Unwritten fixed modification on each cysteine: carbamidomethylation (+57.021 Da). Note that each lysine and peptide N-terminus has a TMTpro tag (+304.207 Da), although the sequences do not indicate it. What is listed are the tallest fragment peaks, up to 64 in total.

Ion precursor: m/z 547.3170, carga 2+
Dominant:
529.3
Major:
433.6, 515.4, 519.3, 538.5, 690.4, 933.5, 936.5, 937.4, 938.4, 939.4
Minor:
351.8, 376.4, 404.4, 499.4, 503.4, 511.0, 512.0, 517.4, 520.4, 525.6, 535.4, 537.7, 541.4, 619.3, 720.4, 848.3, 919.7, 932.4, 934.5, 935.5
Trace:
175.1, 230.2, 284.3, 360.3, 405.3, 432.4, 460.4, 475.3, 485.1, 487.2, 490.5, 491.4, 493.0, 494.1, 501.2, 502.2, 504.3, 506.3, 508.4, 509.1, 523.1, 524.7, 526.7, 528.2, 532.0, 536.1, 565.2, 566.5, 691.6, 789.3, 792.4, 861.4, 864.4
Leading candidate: VSQTQAR, good
Molecular formula: C39[13C]7H81N13[15N]2O15
Theoretical neutral mass: 1092.6212 Da
Precursor error: -1.6 ppm
Backbone bonds with an ion: 5 of 6
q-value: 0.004
Protein: Protein Smaug homolog 1 (SAMD4A, Q9UPU9)
Position in protein: 33-39
Taxon: Homo sapiens
Precursor neutral mass: 1092.619 Da
Annotation: 175.1 = y1; 376.4 = a1; 404.4 = b1; 405.3 = b1 isotope; 475.3 = y4; 491.4 = b2; 538.5 = parent-H2O++; 619.3 = b3; 690.4 = y6; 720.4 = b4; 919.7 = b6

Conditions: The biological source of the sample is Homo sapiens. Sample details: material: cultured cells; health: pancreatic ductal adenocarcinoma (KRAS mutant); extract: total peptides (global proteome); multiplexed conditions: SCH772984 1 uM vs vehicle (DMSO), 1 h and 24 h; fraction: 15. The peptides come from proteins digested with trypsin. Acquired on Orbitrap Fusion Lumos with CID. MS2 resolution: low (0.5 m/z tolerance).